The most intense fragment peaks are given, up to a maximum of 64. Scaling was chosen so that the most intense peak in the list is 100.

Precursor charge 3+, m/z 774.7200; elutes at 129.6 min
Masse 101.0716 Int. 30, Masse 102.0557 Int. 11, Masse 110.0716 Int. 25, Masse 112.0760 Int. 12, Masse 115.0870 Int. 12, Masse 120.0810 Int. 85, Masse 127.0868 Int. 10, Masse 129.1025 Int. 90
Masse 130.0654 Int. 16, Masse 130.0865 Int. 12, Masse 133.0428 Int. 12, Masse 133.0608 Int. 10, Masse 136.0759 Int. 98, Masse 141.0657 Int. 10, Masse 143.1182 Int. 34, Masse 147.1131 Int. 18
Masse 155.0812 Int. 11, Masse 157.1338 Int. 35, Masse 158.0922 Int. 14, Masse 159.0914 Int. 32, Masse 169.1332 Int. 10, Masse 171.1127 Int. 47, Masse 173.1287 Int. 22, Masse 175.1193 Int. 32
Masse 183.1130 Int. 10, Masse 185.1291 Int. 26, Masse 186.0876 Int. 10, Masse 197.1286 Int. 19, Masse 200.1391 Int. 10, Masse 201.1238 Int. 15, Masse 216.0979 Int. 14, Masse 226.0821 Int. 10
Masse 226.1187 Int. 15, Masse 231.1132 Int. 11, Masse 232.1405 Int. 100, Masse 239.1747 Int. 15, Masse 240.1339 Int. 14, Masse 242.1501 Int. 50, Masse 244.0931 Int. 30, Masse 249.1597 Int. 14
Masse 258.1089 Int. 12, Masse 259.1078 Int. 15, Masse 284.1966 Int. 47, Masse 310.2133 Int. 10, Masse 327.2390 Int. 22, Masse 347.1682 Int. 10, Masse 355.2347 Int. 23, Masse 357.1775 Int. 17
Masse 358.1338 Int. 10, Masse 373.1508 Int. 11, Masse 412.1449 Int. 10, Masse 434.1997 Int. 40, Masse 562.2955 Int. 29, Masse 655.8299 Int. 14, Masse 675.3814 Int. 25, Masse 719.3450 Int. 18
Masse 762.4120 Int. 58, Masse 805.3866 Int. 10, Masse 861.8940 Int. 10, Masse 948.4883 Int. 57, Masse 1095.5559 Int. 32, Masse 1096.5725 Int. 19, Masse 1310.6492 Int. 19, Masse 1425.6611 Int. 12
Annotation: 101.0716 = immonium Q, 120.0810 = immonium F, 143.1182 = a(2), 157.1338 = internal-LA-CO, 158.0922 = y(1)-NH3, 159.0914 = immonium W, 171.1127 = b(2), 173.1287 = internal-SL-CO, 175.1193 = y(1), 183.1130 = internal-SL-H2O, 185.1291 = internal-LA, 186.0876 = internal-NA, 201.1238 = internal-SL, 216.0979 = internal-SQ, 232.1405 = y(2), 242.1501 = internal-GLA, 244.0931 = internal-DQ, 284.1966 = b(3), 327.2390 = a(4), 347.1682 = y(3), 355.2347 = b(4), 357.1775 = internal-LDQ, 358.1338 = internal-DQN, 434.1997 = y(4), 562.2955 = y(5), 655.8299 = y(11)²⁺, 675.3814 = y(6), 762.4120 = y(7), 948.4883 = y(8), 1095.5559 = y(9), 1310.6492 = y(11)
Call: LGLALDQNADSQFWSLKSDGR via the M+1 peak (65%) or LGLALDQN[Deamidated]ADSQFWSLKSDGR (15%) or LGLALDQ[Deamidated]NADSQFWSLKSDGR (10%)

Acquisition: The biological material was derived from Homo sapiens. Sample conditions: material: peripheral blood mononuclear cells; treatment: inflammatory stimulation; extract: nuclear proteins; method: Q Exactive LC-MS/MS. Digestion protease: trypsin. Spectra were acquired by HCD fragmentation.